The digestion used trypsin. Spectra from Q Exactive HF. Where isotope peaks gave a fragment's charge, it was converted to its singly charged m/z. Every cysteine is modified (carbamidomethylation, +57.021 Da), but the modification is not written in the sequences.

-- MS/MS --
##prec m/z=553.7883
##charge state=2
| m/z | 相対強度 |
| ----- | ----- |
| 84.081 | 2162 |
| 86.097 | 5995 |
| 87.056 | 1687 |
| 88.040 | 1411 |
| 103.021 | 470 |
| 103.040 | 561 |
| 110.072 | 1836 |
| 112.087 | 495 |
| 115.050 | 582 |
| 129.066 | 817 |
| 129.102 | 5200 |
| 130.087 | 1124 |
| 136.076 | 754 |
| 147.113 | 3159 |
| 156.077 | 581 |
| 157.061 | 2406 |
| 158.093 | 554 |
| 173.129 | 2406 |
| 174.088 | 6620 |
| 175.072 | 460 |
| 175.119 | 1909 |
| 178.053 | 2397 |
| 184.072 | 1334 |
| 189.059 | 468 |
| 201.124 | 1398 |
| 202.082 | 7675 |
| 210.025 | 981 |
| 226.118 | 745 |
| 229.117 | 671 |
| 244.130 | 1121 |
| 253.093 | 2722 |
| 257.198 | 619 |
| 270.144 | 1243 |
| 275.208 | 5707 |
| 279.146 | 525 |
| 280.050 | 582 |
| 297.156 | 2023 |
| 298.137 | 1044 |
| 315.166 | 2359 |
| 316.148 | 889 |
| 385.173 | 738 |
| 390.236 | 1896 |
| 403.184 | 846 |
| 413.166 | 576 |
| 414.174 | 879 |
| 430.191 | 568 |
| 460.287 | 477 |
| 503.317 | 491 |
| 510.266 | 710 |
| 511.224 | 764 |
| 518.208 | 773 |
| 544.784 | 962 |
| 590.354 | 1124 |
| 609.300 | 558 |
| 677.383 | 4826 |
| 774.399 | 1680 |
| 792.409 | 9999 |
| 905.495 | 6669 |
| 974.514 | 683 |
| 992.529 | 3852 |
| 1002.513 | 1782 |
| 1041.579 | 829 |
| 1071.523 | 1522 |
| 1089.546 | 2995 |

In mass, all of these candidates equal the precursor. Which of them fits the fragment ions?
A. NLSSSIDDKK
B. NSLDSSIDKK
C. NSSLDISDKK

Pick B, NSLDSSIDKK.

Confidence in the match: 99%
Annotation: 792.409 y7, 202.082 b2, 905.495 y8, 174.088 a2, 86.097 imm. L/I, 275.208 y2, 129.102 y1-H2O, 677.383 y6, 992.529 y9, 147.113 y1, 157.061 internal-SS-H2O, 173.129 internal-SL-CO, 315.166 b3, 84.081 imm. K-NH3, 297.156 b3-H2O, 390.236 y3, 87.056 a1, 774.399 y7-H2O, 88.040 imm. D, 201.124 internal-SL, 184.072 b2-H2O, 130.087 y1-NH3, 590.354 y5, 244.130 internal-DK, 298.137 b3-NH3, 544.784 precursor-H2O++, 316.148 internal-SLD, 403.184 internal-SLDS, 974.514 y9-H2O, 229.117 internal-LD, 257.198 y2-H2O, 413.166 b4-NH3, 430.191 b4, 503.317 y4, 175.072 internal-SS